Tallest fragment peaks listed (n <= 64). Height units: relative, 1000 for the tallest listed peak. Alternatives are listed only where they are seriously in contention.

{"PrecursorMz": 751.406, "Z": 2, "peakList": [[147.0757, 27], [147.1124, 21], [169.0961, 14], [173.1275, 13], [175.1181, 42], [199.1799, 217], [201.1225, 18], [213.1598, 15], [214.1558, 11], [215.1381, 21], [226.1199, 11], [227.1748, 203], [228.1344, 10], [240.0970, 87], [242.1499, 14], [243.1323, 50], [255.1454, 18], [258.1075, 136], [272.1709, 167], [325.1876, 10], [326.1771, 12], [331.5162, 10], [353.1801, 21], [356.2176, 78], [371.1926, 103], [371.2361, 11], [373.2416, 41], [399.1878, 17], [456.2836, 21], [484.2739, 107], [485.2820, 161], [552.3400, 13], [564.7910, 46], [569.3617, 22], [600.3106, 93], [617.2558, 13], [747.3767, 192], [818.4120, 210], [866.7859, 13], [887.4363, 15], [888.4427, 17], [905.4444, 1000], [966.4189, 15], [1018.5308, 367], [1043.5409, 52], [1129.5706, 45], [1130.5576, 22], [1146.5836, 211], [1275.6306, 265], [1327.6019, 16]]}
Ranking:
  LLEQISAFDNVPR 99%
Modifications: none
Calculated mass: 1500.7936 Da
Matched intensity: 92%
Neutral mass: 1500.797 Da
Specificity: one end was not made by the enzyme
Annotation: y8 = 905.4444, y9 = 1018.5308, y11 = 1275.6306, a2 = 199.1799, y10 = 1146.5836, y7 = 818.4120, b2 = 227.1748, y6 = 747.3767, y2 = 272.1709, y4 = 485.2820, internal-EQ = 258.1075, b4 = 484.2739, internal-LEQ = 371.1926, y5 = 600.3106, internal-EQ-H2O = 240.0970, b3 = 356.2176, internal-LE = 243.1323, y10-H2O++ = 564.7910, y10-NH3 = 1129.5706, y1 = 175.1181, internal-LEQ-H2O = 353.1801, internal-LE-CO = 215.1381, a4 = 456.2836, y2-NH3 = 255.1454, internal-IS = 201.1225, y8-H2O isotope = 888.4427, y8-H2O = 887.4363, internal-QI = 242.1499, internal-IS-CO = 173.1275, y3 = 371.2361, internal-QI-CO = 214.1558

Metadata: Taxonomy: Homo sapiens. Experimental condition: strain: HCT116; material: cells; treatment: doxorubicin and biotin; dose: doxorubicin 1 µM; biotin 50 µM; time: 24 h; medium: McCoy's 5A with dialyzed FBS; extract: streptavidin enrichment of biotinylated proteins. The protease used was trypsin. Acquisition instrument: Q Exactive. Charge deconvolution was applied to those fragments whose charge was readable.